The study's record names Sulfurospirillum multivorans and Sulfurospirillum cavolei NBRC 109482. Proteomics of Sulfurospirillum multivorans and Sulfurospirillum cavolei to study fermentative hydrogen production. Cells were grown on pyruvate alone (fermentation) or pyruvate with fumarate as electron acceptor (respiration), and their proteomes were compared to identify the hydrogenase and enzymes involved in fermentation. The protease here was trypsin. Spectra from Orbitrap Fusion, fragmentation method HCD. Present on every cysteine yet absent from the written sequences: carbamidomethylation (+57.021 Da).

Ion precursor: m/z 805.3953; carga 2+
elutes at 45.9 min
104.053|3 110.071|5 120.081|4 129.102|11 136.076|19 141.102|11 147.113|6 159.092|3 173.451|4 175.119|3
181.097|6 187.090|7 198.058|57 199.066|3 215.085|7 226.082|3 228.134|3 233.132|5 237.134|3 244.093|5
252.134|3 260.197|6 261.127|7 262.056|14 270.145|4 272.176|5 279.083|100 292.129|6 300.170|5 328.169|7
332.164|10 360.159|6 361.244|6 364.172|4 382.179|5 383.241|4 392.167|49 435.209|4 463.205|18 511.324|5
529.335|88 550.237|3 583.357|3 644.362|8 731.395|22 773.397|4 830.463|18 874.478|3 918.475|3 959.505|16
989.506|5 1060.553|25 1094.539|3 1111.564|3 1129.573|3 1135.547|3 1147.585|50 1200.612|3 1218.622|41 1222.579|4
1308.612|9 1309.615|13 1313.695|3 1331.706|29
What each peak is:
147.113	y1
260.197	y2
361.244	y3
529.335	y5
644.362	y6
731.395	y7
830.463	y8
959.505	y9
1060.553	y10
1147.585	y11
1218.622	y12
1331.706	y13
279.083	b2
392.167	b3
463.205	b4
550.237	b5
129.102	y1-H2O
511.324	y5-H2O
1129.573	y11-H2O
1200.612	y12-H2O
1313.695	y13-H2O
215.085	b2-CH4SO
328.169	b3-CH4SO
364.172	a3
435.209	a4
773.397	parent-CH4SO²⁺
233.132	int. M(ox)I-CO
252.134	int. PAT-H2O
261.127	int. M(ox)I
270.145	int. PAT
332.164	int. M(ox)IA
104.053	imm M
ID: MM(ox)IASTEVSDPATLK
Chance of being right: 75%
Alternative assignments: M(ox)MIASTEVSDPATLK, 25%
The peaks do not settle the modification site.